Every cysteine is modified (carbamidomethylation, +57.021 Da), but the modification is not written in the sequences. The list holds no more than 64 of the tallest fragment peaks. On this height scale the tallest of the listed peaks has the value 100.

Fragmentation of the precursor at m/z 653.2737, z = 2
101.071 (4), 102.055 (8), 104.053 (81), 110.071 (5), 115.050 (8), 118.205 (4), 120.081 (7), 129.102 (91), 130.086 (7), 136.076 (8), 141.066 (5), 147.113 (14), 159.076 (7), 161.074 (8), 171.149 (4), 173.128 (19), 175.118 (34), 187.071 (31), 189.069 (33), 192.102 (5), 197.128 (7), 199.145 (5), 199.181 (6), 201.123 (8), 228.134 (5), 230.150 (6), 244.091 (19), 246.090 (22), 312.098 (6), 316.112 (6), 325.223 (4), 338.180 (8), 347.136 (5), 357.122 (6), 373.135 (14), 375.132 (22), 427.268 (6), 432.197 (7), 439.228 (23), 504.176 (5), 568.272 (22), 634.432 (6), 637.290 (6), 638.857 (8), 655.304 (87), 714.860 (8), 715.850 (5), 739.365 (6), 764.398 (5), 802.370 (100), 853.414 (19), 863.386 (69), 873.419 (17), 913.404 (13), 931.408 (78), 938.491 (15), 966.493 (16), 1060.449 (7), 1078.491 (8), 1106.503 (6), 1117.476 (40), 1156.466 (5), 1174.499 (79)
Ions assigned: y1 175.118 | y2 338.180 | y3 439.228 | y4 568.272 | y5 655.304 | y6 802.370 | y7 931.408 | y8 1060.449 | y9 1117.476 | y10 1174.499 | b2 189.069 | b3 246.090 | b4 375.132 | b5 504.176 | y5-H2O 637.290 | y7-H2O 913.404 | b4-H2O 357.122 | a2 161.074 | a4 347.136 | int GG 115.050 | int GE-CO 159.076 | int GE 187.071 | int GGE 244.091 | int GEE 316.112 | int GGEE 373.135 | imm. E 102.055 | imm. M 104.053 | imm. F 120.081 | imm. Y 136.076
Suggested sequence: MGGEEFSETYR
Reliability: almost certain
Formula: C55H80N14O21S; Precursor mass error: -1.1 ppm; Bonds covered: 10 of 10; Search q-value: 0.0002; Residues the ladder does not order: none

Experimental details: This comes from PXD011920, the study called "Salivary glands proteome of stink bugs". Sample details: material: salivary glands (mature females); extract: soluble protein, trypsin digest. The proteins had been digested by trypsin. These spectra were measured on Q Exactive Plus.